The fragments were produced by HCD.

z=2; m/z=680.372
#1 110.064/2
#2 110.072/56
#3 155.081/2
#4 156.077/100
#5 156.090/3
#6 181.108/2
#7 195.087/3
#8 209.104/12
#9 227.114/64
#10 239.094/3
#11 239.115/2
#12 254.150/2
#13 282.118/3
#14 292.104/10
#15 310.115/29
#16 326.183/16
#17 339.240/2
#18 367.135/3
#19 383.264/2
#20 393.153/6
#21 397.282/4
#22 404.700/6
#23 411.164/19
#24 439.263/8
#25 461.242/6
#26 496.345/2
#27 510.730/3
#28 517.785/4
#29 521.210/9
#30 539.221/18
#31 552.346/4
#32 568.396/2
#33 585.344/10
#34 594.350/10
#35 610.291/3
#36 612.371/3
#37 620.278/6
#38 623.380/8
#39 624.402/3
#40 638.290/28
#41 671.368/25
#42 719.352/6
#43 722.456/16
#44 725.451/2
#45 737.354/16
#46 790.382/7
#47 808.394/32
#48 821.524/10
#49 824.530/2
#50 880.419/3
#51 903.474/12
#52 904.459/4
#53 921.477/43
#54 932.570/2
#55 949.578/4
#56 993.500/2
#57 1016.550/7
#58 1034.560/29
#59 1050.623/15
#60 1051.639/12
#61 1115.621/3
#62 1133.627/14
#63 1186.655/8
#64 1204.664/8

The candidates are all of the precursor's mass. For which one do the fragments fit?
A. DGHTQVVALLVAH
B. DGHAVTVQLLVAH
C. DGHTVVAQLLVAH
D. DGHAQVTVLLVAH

The answer is A. The counts of b and y ions that match are 24 for A, 16 for B, 18 for C and 16 for D.

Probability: 0.99
Peak identities:
y1+ 156.077
y2+ 227.114
H immonium 110.072
b9+ 921.477
b8+ 808.394
b10+ 1034.560
b3+ 310.115
b6+ 638.290
parent-H2O++ 671.368
b4+ 411.164
b5+ 539.221
y3+ 326.183
b7+ 737.354
y7+ 722.456
y10+ 1050.623
b11+ 1133.627
b9-H2O+ 903.474
y2-H2O+ 209.104
y11++ 594.350
y8+ 821.524
b3-H2O+ 292.104
y11-H2O++ 585.344
b5-H2O+ 521.210
b12-H2O+ 1186.655
y4+ 439.263
y6+ 623.380
b12+ 1204.664
b8-H2O+ 790.382
b10-H2O+ 1016.550
b9++ 461.242
b4-H2O+ 393.153
b8++ 404.700
b6-H2O+ 620.278
b7-H2O+ 719.352
y5+ 552.346
int. VALL 397.282
y9+ 949.578
b10++ 517.785
b9-NH3+ 904.459
b11-H2O+ 1115.621
a3+ 282.118
a6+ 610.291
int. GH 195.087
int. HT 239.115
int. VVAL 383.264